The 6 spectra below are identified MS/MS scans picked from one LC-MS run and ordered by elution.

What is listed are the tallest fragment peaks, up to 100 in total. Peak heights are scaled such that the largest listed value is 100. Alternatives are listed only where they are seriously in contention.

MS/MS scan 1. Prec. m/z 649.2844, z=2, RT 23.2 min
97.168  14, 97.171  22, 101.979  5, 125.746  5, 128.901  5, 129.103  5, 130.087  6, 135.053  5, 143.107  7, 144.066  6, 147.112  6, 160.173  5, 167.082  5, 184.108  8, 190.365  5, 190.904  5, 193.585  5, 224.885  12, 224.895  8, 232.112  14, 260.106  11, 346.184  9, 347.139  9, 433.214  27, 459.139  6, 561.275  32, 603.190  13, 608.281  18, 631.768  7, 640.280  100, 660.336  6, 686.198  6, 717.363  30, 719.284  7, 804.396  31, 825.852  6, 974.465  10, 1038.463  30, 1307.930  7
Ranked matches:
1. QMSM[Oxidation]SGVQSGGGR - 0.99
Mods: oxidation on M4
Explained intensity: 61%
Measured neutral mass: 1296.554 Da
Peak annotations: 346.184: y4 | 433.214: y5 | 561.275: y6 | 660.336: y7 | 717.363: y8 | 804.396: y9 | 1038.463: y11 | 260.106: b2 | 347.139: b3 | 974.465: y11-CH4SO | 719.284: b7-H2O | 232.112: a2 | 640.280: p-H2O^2+

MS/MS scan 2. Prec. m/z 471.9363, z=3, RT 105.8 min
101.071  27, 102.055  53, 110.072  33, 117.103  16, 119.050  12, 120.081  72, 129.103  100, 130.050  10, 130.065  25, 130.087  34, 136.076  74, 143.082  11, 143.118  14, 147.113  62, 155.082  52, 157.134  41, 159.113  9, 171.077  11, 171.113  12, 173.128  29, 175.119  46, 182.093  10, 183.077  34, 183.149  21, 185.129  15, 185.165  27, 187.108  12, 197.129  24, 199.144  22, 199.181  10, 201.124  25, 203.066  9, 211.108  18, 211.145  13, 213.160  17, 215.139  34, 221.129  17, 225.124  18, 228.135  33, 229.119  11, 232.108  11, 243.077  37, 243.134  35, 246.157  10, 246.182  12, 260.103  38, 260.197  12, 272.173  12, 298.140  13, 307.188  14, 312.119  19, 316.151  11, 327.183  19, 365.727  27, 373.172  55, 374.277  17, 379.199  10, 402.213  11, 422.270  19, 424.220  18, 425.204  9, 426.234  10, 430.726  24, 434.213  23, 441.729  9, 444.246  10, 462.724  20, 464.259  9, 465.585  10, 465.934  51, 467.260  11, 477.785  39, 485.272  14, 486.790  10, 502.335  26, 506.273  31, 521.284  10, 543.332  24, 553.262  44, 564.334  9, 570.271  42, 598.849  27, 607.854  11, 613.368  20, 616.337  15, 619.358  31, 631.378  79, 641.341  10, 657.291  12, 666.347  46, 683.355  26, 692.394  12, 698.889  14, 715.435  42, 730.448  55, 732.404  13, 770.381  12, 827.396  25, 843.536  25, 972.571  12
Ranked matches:
1. QAELELVEQKVK - 0.99
Mods: none
Explained intensity: 39%
Measured neutral mass: 1412.787 Da
Peak annotations: 147.113: y1 | 246.182: y2 | 374.277: y3 | 502.335: y4 | 631.378: y5 | 730.448: y6 | 365.727: y6^2+ | 843.536: y7 | 422.270: y7^2+ | 972.571: y8 | 486.790: y8^2+ | 543.332: y9^2+ | 607.854: y10^2+ | 129.103: y1-H2O | 130.087: y1-NH3 | 613.368: y5-H2O | 307.188: y5-H2O^2+ | 477.785: y8-H2O^2+ | 598.849: y10-H2O^2+ | 182.093: b2-H2O | 183.077: b2-NH3 | 312.119: b3-NH3 | 424.220: b4-H2O | 425.204: b4-NH3 | 553.262: b5-H2O | 666.347: b6-H2O | 101.071: a1 | 465.934: p-H2O^3+ | 485.272: internal-VEQK | 102.055: imm(E)

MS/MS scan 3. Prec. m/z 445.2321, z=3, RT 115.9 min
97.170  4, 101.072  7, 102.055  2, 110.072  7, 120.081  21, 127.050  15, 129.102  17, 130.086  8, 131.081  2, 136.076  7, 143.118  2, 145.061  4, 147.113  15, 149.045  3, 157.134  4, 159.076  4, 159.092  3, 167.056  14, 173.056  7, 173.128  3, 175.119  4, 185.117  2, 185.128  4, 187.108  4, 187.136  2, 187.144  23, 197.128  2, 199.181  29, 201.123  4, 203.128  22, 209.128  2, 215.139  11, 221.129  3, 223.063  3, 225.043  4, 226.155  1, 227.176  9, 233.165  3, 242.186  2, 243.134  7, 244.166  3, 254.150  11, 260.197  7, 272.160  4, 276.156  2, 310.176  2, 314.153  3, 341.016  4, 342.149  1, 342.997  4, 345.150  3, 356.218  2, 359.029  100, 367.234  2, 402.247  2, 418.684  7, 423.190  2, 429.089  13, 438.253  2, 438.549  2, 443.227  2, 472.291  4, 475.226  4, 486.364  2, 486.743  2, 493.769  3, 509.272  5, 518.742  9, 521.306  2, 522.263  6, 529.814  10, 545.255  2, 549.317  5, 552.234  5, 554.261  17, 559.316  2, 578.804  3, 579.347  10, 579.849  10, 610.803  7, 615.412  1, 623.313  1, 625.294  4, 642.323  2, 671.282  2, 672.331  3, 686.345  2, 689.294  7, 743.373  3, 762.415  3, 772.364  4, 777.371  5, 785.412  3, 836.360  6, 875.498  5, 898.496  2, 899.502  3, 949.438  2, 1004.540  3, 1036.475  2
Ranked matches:
1. LLASLFHEM[Oxidation]EK - 0.99
Mods: oxidation on M9
Explained intensity: 35%
Measured neutral mass: 1332.674 Da
Peak annotations: 147.113: y1 | 276.156: y2 | 423.190: y3 | 552.234: y4 | 689.294: y5 | 345.150: y5^2+ | 836.360: y6 | 418.684: y6^2+ | 949.438: y7 | 475.226: y7^2+ | 1036.475: y8 | 518.742: y8^2+ | 554.261: y9^2+ | 610.803: y10^2+ | 227.176: b2 | 129.102: y1-H2O | 130.086: y1-NH3 | 625.294: y5-CH4SO | 671.282: y5-H2O | 772.364: y6-CH4SO | 443.227: y7-CH4SO^2+ | 486.743: y8-CH4SO^2+ | 522.263: y9-CH4SO^2+ | 545.255: y9-H2O^2+ | 578.804: y10-CH4SO^2+ | 367.234: b4-H2O | 199.181: a2 | 254.150: internal-LAS-H2O | 272.160: internal-LAS | 102.055: imm(E) | 110.072: imm(H) | 120.081: imm(F)

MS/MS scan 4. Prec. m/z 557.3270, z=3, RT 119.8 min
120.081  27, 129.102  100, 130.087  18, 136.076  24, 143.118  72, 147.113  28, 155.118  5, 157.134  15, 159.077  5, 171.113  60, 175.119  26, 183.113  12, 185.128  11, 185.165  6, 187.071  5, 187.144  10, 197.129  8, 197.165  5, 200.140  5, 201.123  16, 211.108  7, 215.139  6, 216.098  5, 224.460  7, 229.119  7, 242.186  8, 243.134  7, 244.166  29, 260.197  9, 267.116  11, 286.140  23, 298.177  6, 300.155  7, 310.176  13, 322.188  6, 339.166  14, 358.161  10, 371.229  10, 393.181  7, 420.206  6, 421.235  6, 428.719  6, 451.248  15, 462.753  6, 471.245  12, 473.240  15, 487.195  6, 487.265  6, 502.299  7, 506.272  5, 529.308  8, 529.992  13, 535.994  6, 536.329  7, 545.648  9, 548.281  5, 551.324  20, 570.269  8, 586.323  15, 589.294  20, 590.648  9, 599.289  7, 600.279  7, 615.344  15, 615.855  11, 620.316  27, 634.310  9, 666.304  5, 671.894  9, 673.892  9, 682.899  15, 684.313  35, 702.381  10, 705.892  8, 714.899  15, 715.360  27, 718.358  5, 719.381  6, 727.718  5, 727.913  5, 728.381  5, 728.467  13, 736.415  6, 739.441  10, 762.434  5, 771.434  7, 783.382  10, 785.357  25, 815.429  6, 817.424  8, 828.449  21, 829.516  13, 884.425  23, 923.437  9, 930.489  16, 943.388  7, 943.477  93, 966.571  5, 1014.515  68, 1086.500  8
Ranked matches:
1. KLTTIM[Oxidation]HTILNQLK - 0.90
Mods: oxidation on M6
Explained intensity: 22%
Measured neutral mass: 1668.959 Da
Peak annotations: 147.113: y1 | 260.197: y2 | 502.299: y4 | 728.467: y6 | 829.516: y7 | 966.571: y8 | 714.899: y12^2+ | 771.434: y13^2+ | 242.186: b2 | 421.235: b7^2+ | 705.892: b12^2+ | 762.434: b13^2+ | 129.102: y1-H2O | 130.087: y1-NH3 | 371.229: y3-NH3 | 682.899: y12-CH4SO^2+ | 739.441: y13-CH4SO^2+ | 462.753: b8-H2O^2+ | 535.994: p-CH4SO^3+ | 551.324: p-H2O^3+ | 536.329: p-CH4SO^3+ 13C

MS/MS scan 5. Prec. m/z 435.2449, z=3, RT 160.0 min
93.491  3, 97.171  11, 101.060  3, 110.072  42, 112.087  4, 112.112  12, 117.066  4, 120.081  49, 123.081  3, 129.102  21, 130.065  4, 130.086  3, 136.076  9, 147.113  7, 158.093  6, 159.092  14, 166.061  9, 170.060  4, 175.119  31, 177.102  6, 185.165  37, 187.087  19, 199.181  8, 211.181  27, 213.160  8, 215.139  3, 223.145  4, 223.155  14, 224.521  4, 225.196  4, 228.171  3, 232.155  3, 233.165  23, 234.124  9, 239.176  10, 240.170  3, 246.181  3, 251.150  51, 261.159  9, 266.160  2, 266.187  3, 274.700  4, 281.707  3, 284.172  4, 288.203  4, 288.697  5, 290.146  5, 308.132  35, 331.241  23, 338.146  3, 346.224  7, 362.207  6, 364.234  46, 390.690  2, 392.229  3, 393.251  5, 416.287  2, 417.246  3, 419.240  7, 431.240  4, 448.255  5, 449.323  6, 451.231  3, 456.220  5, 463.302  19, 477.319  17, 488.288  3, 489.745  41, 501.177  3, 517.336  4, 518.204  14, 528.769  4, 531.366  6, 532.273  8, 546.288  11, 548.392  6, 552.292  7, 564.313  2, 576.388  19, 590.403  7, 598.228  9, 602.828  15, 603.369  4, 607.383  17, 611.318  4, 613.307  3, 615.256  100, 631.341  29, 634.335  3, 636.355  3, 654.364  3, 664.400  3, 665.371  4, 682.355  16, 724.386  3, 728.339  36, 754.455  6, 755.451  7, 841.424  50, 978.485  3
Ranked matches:
1. VLLHLLPC[Nethylmaleimide]DR - 0.99
Mods: N-ethylmaleimide on C8
Explained intensity: 54%
Measured neutral mass: 1302.713 Da
Peak annotations: 175.119: y1 | 290.146: y2 | 518.204: y3 | 615.256: y4 | 308.132: y4^2+ | 728.339: y5 | 841.424: y6 | 978.485: y7 | 489.745: y7^2+ | 546.288: y8^2+ | 602.828: y9^2+ | 213.160: b2 | 463.302: b4 | 232.155: b4^2+ | 576.388: b5 | 288.697: b5^2+ | 158.093: y1-NH3 | 501.177: y3-NH3 | 598.228: y4-NH3 | 185.165: a2 | 548.392: a5 | 223.155: internal-LH-CO | 251.150: internal-LH | 364.234: internal-LLH | 477.319: internal-LLHL | 110.072: imm(H) | 112.087: imm(R-NH3)
Likely also present: LFTIFVK/2 at m/z 434.27, with 147.113: y1 | 246.181: y2 | 261.159: b2 | 362.207: b3 | 393.251: y3 | 607.383: y5 | 754.455: y6

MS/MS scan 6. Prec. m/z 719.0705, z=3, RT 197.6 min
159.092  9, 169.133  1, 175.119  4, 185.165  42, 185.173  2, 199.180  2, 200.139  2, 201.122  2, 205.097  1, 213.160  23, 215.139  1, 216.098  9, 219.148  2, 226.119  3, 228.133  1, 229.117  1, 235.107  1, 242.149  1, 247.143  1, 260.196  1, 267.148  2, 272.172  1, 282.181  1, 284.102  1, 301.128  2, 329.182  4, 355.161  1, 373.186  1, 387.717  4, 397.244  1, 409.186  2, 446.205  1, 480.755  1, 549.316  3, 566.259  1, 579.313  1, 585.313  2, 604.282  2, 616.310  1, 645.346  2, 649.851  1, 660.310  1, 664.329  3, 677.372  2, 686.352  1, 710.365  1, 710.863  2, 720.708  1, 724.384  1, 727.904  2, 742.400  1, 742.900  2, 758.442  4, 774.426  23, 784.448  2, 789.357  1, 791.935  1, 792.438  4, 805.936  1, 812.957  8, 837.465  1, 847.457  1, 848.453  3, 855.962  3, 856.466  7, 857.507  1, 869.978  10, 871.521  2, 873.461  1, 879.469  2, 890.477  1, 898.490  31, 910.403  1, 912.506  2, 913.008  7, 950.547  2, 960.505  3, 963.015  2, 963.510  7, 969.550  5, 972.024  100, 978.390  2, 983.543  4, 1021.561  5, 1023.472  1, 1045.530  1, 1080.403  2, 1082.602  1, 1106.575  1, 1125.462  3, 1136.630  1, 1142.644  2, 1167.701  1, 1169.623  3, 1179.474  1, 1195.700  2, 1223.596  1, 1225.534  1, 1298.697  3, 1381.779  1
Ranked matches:
1. LVFGNGLRPQIWPQFVQR - 0.99
Mods: none
Explained intensity: 69%
Measured neutral mass: 2154.190 Da
Peak annotations: 175.119: y1 | 549.316: y4 | 677.372: y5 | 774.426: y6 | 387.717: y6^2+ | 960.505: y7 | 480.755: y7^2+ | 1298.697: y10 | 649.851: y10^2+ | 727.904: y11^2+ | 784.448: y12^2+ | 812.957: y13^2+ | 869.978: y14^2+ | 898.490: y15^2+ | 972.024: y16^2+ | 1021.561: y17^2+ | 213.160: b2 | 857.507: b8 | 1082.602: b10 | 1195.700: b11 | 1381.779: b12 | 963.510: y16-NH3^2+ | 185.165: a2 | 1167.701: a11 | 200.139: internal-VQ-CO | 205.097: internal-FG | 219.148: internal-VF-CO | 226.119: internal-PQ | 228.133: internal-VQ | 242.149: internal-QI | 247.143: internal-VF | 373.186: internal-PQF | 159.092: imm(W)

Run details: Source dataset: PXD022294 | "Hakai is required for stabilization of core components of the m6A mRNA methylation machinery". Derived from Drosophila melanogaster. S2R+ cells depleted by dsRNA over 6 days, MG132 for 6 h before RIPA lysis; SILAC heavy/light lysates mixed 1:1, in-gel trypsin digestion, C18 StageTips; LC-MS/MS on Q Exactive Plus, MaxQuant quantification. Recorded for this sample: strain: S2R+; material: cells; genotype: control knockdown (lacZ dsRNA). Proteins were proteolysed with trypsin. Note that the data were acquired on Q Exactive Plus with HCD fragmentation.